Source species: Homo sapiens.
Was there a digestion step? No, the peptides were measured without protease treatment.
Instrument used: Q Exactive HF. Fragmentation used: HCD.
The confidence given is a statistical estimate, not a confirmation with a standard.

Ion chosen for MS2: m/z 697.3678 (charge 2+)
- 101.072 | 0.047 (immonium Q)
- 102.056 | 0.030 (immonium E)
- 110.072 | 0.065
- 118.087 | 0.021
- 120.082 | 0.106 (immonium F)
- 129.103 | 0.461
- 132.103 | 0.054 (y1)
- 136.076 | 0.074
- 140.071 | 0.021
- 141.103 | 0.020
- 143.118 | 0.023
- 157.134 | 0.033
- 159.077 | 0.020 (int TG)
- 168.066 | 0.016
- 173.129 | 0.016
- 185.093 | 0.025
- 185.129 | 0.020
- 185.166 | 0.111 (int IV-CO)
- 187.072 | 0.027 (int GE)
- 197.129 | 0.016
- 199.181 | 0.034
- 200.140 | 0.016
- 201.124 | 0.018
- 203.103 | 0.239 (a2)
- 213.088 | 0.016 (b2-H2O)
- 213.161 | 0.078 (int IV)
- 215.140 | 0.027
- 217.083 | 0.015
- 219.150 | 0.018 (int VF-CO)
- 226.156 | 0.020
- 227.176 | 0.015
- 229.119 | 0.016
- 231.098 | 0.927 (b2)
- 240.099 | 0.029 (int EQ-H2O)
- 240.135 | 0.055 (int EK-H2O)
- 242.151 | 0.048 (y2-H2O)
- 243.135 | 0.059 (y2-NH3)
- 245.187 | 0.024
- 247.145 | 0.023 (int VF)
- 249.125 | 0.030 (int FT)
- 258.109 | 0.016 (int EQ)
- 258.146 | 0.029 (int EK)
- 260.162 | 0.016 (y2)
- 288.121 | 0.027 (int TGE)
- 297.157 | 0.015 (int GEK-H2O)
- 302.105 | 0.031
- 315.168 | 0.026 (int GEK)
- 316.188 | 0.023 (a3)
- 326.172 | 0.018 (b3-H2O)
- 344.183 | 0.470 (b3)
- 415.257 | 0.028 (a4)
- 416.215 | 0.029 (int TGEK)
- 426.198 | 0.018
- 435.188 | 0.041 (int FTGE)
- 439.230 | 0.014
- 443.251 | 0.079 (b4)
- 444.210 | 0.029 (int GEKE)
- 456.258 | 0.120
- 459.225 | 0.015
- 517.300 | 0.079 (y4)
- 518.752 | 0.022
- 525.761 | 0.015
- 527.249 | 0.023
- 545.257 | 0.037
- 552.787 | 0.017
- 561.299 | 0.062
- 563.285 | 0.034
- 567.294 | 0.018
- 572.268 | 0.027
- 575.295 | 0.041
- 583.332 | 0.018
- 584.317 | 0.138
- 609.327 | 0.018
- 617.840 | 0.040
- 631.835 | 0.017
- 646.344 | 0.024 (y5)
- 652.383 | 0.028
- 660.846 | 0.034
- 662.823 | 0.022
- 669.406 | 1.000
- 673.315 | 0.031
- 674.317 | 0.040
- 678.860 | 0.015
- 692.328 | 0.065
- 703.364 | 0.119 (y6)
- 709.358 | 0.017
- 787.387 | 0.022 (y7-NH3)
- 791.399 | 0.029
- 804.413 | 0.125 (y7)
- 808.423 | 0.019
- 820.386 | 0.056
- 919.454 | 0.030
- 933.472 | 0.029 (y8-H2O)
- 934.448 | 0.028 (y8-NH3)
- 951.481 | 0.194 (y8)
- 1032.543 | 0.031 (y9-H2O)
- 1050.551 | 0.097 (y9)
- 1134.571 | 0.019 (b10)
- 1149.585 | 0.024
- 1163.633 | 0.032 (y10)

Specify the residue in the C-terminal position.
Leucine or isoleucine, L/I.

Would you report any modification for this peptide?
No, none to report.

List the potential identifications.
TEIVFTGEKEQL (prob. 99%)

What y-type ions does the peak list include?
y1, y2, y4, y5, y6, y7, y8, y9 and y10.

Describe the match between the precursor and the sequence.
Referenced to the computed m/z of 697.3641, the error is +5.3 ppm.